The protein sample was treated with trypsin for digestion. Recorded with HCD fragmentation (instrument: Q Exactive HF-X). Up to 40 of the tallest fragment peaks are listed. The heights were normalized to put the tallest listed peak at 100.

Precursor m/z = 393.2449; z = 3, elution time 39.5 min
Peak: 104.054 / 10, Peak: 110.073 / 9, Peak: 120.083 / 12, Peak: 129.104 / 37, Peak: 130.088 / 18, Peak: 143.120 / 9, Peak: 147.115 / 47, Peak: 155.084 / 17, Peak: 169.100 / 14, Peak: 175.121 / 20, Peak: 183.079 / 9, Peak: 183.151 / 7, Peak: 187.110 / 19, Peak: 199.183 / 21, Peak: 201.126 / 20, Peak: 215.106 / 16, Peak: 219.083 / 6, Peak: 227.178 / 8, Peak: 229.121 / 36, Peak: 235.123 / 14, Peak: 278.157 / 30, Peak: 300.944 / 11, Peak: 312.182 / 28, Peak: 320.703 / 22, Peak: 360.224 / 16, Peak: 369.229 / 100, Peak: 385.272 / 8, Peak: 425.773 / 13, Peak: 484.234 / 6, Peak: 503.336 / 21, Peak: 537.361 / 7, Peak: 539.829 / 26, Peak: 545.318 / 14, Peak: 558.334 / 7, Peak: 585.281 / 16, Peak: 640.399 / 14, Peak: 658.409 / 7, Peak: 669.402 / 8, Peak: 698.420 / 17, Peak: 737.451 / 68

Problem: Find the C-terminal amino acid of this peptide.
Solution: R, that is, arginine.

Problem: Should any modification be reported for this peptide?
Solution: Nope.

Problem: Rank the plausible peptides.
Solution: VDLLPHSLKR (prob. 99%)

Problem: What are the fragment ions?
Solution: immonium H (110.07), y1 (175.12), a2 (187.11), int. LL-CO (199.18), int. SL (201.13), b2 (215.11), int. LL (227.18), int. DL (229.12), int. PH (235.12), y5^2+ (320.70), y6-H2O^2+ (360.22), y6^2+ (369.23), y7^2+ (425.77), y4 (503.34), y9^2+ (539.83), y5 (640.40), y6 (737.45)